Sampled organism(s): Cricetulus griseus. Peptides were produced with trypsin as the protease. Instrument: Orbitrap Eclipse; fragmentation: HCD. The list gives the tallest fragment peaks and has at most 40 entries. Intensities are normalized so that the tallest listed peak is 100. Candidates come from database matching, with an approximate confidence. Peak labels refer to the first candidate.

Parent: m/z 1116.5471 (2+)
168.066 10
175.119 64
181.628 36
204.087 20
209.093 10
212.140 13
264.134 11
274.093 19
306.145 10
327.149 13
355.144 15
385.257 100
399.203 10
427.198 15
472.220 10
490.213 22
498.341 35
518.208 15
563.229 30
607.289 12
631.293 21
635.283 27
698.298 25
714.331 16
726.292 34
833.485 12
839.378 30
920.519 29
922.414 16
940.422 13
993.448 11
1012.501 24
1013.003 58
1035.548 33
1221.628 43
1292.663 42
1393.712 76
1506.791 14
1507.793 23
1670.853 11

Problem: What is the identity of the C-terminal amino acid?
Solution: Residue: arginine (R).

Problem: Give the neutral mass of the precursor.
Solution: It comes to 2231.080 Da, via (m/z − 1.00728) × 2.

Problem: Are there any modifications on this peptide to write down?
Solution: Yes, modified as follows: cyclisation to pyroglutamate on the N-terminus and carbamidomethylation on C5.

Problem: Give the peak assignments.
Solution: 175.119 [y1+ +R], 385.257 [y3+ +PL], 498.341 [y4+ +L], 833.485 [y7+ +STF], 920.519 [y8+ +S], 1035.548 [y9+ +D], 1221.628 [y10+ +W], 1292.663 [y11+ +A], 1393.712 [y12+ +T], 1506.791 [y13+ +L], 1012.501 [y17++], 209.093 [b2+ +[-17.0265]-QP], 306.145 [b3+ +P], 563.229 [b5+ +PC[+57.0215]], 726.292 [b6+ +Y], 839.378 [b7+ +L], 940.422 [b8+ +T], 922.414 [b8-H2O+], 993.448 [b9-H2O+], 698.298 [a6+], 355.144 [int. PPC[+57.0215]], 518.208 [int. PPC[+57.0215]Y], 631.293 [int. PPC[+57.0215]YL], 635.283 [int. PC[+57.0215]YLT], 1507.793 [y13+ isotope]

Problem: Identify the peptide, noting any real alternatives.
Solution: [-17.0265]-QPPPC[+57.0215]YLTAWDSSTFLPLR 0.99

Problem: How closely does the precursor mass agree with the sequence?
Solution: Taking 1116.5433 as the calculated m/z, the error equals +3.4 ppm.